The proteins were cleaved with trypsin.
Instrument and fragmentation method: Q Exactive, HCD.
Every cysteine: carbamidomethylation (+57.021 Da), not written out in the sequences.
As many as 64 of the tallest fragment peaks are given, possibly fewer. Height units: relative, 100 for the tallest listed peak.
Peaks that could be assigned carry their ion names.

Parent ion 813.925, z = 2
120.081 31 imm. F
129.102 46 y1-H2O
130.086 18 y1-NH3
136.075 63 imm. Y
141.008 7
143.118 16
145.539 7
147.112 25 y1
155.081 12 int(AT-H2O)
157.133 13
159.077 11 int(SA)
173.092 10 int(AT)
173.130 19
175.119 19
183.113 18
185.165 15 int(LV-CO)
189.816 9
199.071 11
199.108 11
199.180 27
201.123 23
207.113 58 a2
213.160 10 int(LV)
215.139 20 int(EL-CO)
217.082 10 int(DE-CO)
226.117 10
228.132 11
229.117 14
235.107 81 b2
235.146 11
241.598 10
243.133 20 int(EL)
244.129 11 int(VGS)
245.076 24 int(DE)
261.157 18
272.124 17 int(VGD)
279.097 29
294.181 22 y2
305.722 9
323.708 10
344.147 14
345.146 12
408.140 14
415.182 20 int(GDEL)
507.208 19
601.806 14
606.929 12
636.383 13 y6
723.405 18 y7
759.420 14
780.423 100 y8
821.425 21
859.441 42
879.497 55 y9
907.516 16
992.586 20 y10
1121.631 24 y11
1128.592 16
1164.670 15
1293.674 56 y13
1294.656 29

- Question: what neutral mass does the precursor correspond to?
  Using (m/z − 1.00728) × 2, the mass is 1625.835 Da.

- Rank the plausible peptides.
  AYVGDELVGSATGIFK
Confidence in the match: 99%